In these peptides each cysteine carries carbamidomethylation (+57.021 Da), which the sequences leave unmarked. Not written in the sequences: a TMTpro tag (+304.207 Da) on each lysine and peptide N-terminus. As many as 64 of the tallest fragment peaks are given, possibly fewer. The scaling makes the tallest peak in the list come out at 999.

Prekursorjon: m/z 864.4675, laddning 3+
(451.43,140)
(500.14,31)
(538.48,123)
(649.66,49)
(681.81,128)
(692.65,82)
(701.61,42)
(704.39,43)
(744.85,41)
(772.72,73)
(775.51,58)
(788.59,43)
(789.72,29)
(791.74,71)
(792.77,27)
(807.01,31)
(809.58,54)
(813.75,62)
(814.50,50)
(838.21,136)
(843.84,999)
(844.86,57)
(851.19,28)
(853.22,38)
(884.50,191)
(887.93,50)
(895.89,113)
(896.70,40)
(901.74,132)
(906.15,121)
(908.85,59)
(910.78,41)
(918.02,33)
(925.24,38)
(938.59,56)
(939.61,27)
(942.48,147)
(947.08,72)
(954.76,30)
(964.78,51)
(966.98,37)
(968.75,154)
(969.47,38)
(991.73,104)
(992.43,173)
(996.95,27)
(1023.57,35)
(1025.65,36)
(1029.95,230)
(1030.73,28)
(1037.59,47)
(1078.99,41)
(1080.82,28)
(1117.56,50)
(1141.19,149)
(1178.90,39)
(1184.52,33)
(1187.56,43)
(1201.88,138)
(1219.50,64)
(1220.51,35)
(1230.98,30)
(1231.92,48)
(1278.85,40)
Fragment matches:
y6	775.51
y9	1117.56
b9(2+) or y17-18(3+)	681.81
Possible sequences:
  EPLRM[Oxidation]DLADLLTQNPELFR [probable, 90%]
Mods: oxidation on M5 | Monoisotopic mass: 2590.3750 Da | Precursor error: +2.2 ppm | Intensity explained: 4% | Cleavages seen: 2 of 18 | Protein match: Ubiquitin/ISG15-conjugating enzyme E2 L6 (UBE2L6, O14933) | Residues: 119-137 | Taxon: Homo sapiens

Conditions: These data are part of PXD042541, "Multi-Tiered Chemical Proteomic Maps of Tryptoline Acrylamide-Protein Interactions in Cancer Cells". The sample comes from Homo sapiens. Sample details: strain: Ramos; material: cells. Enzyme used for proteolysis: trypsin. Fragmentation was done with CID. Fragment tolerance: 0.5 m/z.